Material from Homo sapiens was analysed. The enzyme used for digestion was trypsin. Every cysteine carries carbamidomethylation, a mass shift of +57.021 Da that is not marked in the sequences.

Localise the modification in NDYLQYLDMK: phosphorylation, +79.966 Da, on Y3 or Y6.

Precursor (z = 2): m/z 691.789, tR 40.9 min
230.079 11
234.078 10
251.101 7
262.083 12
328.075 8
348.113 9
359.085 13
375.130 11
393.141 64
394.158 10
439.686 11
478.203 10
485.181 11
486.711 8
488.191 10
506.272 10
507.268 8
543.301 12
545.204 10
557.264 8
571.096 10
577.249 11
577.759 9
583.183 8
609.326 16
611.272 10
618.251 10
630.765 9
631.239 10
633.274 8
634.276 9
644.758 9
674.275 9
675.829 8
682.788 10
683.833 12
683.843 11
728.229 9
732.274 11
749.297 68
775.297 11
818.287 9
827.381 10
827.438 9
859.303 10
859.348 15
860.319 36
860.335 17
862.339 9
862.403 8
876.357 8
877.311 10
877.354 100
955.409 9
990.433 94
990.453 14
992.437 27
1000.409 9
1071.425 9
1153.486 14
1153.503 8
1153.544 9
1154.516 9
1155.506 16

Fits Y6, not Y3: y5 at 749.297, y6 at 877.354 and y7 at 990.433. It is on Y6, making the peptide NDYLQY(ph)LDMK.

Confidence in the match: near certain
Fragment assignments: 230.079 is b2; 375.130 is b3-H2O; 393.141 is b3; 485.181 is internal LQY(ph); 486.711 is y7-H2O 2+; 506.272 is y4; 577.249 is y8 2+; 634.276 is b5; 682.788 is prec-H2O 2+; 732.274 is y5-NH3; 749.297 is y5; 859.303 is b6-H2O; 859.348 is y6-H2O; 860.319 is y6-NH3; 877.311 is b6; 877.354 is y6; 990.433 is y7; 1153.503 is y8; 1154.516 is y8 isotope